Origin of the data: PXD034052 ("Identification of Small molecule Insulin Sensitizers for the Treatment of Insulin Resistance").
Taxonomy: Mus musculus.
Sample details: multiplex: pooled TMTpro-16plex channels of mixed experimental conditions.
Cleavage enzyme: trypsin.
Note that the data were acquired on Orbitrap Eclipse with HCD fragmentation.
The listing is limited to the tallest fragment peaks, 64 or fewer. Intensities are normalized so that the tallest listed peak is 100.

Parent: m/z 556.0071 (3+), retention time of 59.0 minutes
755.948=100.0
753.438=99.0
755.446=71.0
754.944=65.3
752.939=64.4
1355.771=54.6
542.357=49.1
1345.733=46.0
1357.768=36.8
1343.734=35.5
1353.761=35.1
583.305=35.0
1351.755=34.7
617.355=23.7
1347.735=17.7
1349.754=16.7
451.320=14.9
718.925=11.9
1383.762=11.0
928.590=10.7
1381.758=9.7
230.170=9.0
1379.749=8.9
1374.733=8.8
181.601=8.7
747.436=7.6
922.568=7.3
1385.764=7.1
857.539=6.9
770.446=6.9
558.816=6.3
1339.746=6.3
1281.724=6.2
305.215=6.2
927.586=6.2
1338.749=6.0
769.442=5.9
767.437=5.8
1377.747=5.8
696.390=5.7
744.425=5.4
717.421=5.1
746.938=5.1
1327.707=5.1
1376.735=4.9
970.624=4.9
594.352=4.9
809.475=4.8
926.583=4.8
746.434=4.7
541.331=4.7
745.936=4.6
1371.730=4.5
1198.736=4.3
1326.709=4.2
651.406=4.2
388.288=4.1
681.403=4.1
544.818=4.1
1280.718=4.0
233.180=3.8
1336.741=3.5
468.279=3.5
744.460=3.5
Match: no reliable match
Measured neutral mass: 1664.999 Da